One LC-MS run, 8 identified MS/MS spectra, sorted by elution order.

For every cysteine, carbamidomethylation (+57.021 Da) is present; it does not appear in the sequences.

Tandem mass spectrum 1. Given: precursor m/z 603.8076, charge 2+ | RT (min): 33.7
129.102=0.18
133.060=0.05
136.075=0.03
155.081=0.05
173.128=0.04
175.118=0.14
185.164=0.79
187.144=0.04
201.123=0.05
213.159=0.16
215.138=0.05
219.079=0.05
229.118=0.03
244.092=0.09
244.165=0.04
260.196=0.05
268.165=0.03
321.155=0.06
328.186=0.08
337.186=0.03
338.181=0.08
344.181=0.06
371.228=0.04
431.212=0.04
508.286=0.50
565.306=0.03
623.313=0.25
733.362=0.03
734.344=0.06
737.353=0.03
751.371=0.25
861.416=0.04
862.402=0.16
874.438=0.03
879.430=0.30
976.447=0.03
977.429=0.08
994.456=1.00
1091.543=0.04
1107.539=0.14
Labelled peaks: 175.118: y1 +R, 338.181: y2 +Y, 508.286: y4 +GL, 623.313: y5 +N(deam), 751.371: y6 +Q, 879.430: y7 +Q, 994.456: y8 +D, 1107.539: y9 +I, 213.159: b2 +VI, 328.186: b3 +D, 321.155: y2-17, 734.344: y6-17, 862.402: y7-17, 976.447: y8-18, 977.429: y8-17, 185.164: a2, 201.123: int. ID-28, 229.118: int. ID, 244.092: int. DQ, 136.075: imm(Y)
Rank 1: VIDQQN(deam)GLYR (prob. 99%)
Modified residues: deamidation on N6 | From protein: Replication protein A 70 kDa DNA-binding subunit (RPA1, P27694) | Taxon: Homo sapiens | Neutral mass: 1205.601 Da

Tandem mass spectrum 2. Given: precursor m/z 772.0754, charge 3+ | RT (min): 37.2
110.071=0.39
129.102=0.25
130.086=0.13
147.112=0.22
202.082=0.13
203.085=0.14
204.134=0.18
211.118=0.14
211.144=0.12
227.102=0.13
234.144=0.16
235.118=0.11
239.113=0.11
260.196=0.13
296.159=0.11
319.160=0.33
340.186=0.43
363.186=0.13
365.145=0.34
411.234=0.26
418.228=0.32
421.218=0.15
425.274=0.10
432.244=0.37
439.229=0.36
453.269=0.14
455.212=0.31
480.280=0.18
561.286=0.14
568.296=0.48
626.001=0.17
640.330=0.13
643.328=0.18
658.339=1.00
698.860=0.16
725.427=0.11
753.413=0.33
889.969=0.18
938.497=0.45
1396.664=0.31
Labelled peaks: 147.112: y1 +K, 234.144: y2 +S, 418.228: y4 +PS, 698.860: y14^2+, 889.969: y18^2+, 938.497: y19^2+ +P, 439.229: b4, 129.102: y1-18, 130.086: y1-17, 421.218: b4-18, 411.234: a4, 296.159: int. PPT, 480.280: int. PPTIA, 110.071: imm(H)
Rank 1: SLTHPPTIAPEGSRPQGGLPSSK (prob. 90%)
Modified residues: none | From protein: Probable helicase senataxin (SETX, Q7Z333) | Taxon: Homo sapiens | Neutral mass: 2313.204 Da

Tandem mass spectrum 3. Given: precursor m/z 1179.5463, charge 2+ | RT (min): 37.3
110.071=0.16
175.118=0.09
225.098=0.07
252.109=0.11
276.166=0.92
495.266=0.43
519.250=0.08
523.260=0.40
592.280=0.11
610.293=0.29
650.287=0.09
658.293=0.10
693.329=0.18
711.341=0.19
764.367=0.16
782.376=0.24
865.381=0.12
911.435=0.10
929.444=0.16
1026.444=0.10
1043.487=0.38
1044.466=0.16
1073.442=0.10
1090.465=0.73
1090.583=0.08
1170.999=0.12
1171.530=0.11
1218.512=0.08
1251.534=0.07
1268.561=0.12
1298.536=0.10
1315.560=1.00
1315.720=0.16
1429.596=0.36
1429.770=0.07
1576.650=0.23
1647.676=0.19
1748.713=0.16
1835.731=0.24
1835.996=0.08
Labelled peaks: 175.118: y1 +R, 276.166: y2 +T, 519.250: y4 +QD, 650.287: y5 +M, 865.381: y7 +SQ, 523.260: b5, 610.293: b6 +S, 711.341: b7 +T, 782.376: b8 +A, 929.444: b9 +F, 1043.487: b10 +N, 592.280: b6-18, 693.329: b7-18, 764.367: b8-18, 911.435: b9-18, 495.266: a5, 225.098: int. HS, 252.109: int. NH, 110.071: imm(H)
Rank 1: ASLNHSTAFNPQPQSQMQDTR (prob. 99%)
Modified residues: none | From protein: Runt-related transcription factor 1 (RUNX1, Q01196) | Taxon: Homo sapiens | Neutral mass: 2357.078 Da

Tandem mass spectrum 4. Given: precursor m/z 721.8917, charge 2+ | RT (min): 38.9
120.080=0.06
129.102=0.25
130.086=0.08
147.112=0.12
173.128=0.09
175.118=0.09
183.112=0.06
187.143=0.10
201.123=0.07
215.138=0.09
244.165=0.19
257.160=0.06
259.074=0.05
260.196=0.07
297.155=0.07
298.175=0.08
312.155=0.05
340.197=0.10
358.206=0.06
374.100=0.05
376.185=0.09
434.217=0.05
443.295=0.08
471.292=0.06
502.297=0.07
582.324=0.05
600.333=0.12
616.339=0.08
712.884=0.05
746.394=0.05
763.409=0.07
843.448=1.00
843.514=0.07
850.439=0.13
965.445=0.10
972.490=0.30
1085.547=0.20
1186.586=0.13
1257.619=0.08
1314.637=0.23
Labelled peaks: 175.118: y1 +R, 434.217: y4 +GMA, 746.394: y7 +AQL, 843.448: y8 +P, 972.490: y9 +E, 257.160: b3 +KGA, 358.206: b4 +T, 471.292: b5 +L, 600.333: b6 +E, 340.197: b4-18, 582.324: b6-18, 443.295: a5, 712.884: p-18^2+, 187.143: int. TL-28, 215.138: int. TL, 297.155: int. PAQ
Rank 1: KGATLEPAQLGMAR (prob. 99%)
Modified residues: none | From protein: Tapasin-related protein (TAPBPL, Q9BX59) | Taxon: Homo sapiens | Neutral mass: 1441.769 Da

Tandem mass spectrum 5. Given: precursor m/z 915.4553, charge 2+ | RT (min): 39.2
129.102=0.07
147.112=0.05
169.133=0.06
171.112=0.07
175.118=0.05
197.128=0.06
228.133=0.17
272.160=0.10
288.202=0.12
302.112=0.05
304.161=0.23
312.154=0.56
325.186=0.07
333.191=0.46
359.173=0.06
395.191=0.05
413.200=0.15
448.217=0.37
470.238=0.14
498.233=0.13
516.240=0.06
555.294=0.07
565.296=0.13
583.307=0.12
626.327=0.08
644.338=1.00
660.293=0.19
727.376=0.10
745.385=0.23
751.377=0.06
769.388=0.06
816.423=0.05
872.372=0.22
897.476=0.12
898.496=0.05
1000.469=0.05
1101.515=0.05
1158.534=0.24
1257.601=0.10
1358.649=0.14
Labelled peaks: 175.118: y1 +R, 304.161: y2 +E, 516.240: y4 +PD, 660.293: y6 +GS, 872.372: y8 +PD, 1000.469: y9 +K, 1101.515: y10 +T, 1158.534: y11 +G, 1257.601: y12 +V, 1358.649: y13 +T, 228.133: b3 +AGV, 359.173: b4 +M, 498.233: y4-18, 555.294: b6-18
Rank 1: AGVMLTVGTKPDGSPDER (prob. 99%)
Modified residues: none | From protein: Transient receptor potential cation channel subfamily V member 2 (TRPV2, Q9Y5S1) | Taxon: Homo sapiens | Neutral mass: 1828.896 Da

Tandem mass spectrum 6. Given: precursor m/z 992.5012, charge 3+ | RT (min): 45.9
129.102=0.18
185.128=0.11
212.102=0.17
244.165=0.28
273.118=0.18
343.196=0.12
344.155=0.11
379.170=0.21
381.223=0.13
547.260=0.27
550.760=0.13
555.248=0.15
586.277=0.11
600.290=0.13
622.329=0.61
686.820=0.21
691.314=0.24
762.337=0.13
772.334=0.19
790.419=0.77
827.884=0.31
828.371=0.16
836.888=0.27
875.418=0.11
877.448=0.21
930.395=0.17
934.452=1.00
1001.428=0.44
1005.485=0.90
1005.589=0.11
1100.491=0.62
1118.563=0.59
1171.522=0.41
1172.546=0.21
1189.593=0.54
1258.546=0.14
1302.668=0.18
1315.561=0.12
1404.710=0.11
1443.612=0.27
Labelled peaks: 244.165: y2 +PK, 381.223: y3 +H, 622.329: y6 +PSG, 790.419: y8 +PA, 877.448: y9 +S, 343.196: b3 +KVD, 600.290: b6 +EGA, 772.334: b8 +GD, 550.760: b12^2+, 586.277: b13^2+ +A, 686.820: b16^2+ +SGG, 836.888: b19^2+ +AQT, 129.102: y1-18, 827.884: b19-18^2+, 828.371: b19-17^2+, 273.118: int. ASGG, 379.170: int. PSGH, 547.260: int. PAPSGH
Rank 1: KVDEGAGDSAAVASGGAQTLALAGSPAPSGHPK via the M+1 peak (prob. 90%)
Modified residues: none | From protein: Opioid growth factor receptor (OGFR, Q9NZT2) | Taxon: Homo sapiens | Neutral mass: 2974.482 Da (M+1 peak)

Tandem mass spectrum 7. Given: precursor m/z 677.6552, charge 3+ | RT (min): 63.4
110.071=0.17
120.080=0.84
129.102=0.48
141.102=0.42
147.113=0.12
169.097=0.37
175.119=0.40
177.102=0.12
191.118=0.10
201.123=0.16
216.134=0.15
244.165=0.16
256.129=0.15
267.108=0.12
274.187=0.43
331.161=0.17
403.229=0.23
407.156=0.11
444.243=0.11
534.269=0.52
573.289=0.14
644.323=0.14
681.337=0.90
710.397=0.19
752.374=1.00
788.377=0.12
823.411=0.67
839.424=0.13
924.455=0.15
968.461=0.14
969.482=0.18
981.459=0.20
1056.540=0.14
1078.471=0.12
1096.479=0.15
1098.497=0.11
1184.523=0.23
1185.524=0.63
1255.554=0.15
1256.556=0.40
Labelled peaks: 175.119: y1 +R, 274.187: y2 +V, 403.229: y3 +E, 534.269: y4 +M, 681.337: y5 +F, 752.374: y6 +A, 823.411: y7 +A, 924.455: y8 +T, 216.134: b2 +SK, 331.161: b3 +D, 444.243: b4 +I, 573.289: b5 +E, 644.323: b6 +A, 788.377: b8 +SG, 407.156: int. SGFN(deam), 120.080: imm(F)
Rank 1: SKDIEASGFN(deam)GTAAFMEVR (prob. 98%)
Modified residues: deamidation on N10 | From protein: Rho GTPase-activating protein 30 (ARHGAP30, Q7Z6I6) | Taxon: Homo sapiens | Neutral mass: 2029.944 Da

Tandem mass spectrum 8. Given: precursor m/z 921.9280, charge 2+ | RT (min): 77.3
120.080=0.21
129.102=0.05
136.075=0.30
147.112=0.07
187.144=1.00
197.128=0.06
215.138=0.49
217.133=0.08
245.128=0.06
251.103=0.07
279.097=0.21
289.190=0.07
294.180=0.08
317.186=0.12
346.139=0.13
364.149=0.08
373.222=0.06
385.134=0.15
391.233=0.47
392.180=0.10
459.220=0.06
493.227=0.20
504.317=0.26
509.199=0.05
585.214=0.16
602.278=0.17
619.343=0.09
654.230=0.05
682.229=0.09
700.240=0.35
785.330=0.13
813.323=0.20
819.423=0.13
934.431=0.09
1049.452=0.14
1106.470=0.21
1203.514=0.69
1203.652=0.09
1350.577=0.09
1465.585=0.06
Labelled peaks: 147.112: y1 +K, 294.180: y2 +F, 391.233: y3 +P, 504.317: y4 +L, 619.343: y5 +D, 819.423: y7 +AE, 602.278: y11^2+, 215.138: b2 +TL, 493.227: b4 +YD, 129.102: y1-18, 373.222: y3-18, 197.128: b2-18, 187.144: a2, 217.133: int. FP-28, 245.128: int. FP, 251.103: int. YD-28, 279.097: int. YD, 385.134: int. PGN(deam)D, 392.180: int. LYD, 585.214: int. PGN(deam)DAE, 120.080: imm(F), 136.075: imm(Y)
Rank 1: TLYDFPGN(deam)DAEDLPFK (prob. 98%)
Modified residues: deamidation on N8 | From protein: Crk-like protein (CRKL, P46109) | Taxon: Homo sapiens | Neutral mass: 1841.841 Da

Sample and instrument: The biological material was derived from Homo sapiens. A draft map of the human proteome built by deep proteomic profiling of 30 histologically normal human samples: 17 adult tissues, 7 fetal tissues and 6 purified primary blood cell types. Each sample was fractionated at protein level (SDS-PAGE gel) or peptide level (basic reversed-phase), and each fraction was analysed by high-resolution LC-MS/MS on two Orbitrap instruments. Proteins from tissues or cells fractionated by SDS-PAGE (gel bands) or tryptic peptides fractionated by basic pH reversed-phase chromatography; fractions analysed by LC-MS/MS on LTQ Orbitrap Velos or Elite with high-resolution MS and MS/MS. Conditions of this sample: clinical group: histologically normal; time: adult; material: CD8+ T cells; extract: basic reversed-phase peptide fractionation; method: basic reversed-phase fractionation, LTQ Orbitrap Elite; fraction: 07. Enzyme: trypsin. Spectra were acquired by HCD fragmentation.